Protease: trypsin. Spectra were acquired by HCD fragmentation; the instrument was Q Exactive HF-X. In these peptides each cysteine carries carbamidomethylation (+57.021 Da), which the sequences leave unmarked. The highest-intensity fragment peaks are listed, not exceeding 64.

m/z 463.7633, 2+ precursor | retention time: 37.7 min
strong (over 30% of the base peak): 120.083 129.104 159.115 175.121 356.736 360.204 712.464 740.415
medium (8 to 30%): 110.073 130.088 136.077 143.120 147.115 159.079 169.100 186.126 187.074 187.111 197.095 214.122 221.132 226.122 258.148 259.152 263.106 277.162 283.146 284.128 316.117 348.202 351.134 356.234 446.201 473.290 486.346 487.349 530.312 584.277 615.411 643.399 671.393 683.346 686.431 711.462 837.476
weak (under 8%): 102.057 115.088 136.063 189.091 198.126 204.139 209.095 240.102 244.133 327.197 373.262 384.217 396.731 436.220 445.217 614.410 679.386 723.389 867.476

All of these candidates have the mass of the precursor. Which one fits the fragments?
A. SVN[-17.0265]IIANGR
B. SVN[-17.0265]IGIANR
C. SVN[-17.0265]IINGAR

It is B, SVN[-17.0265]IGIANR. Counting the matched b and y ions gives 6 for A, 8 for B and 6 for C.

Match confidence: 90%
Annotated peaks: a2 159.115; b2-H2O 169.100; y1 175.121; b2 187.111; b3 284.128; y3 360.204; y4 473.290; y5 530.312; y6 643.399; y7-NH3 723.389; y7 740.415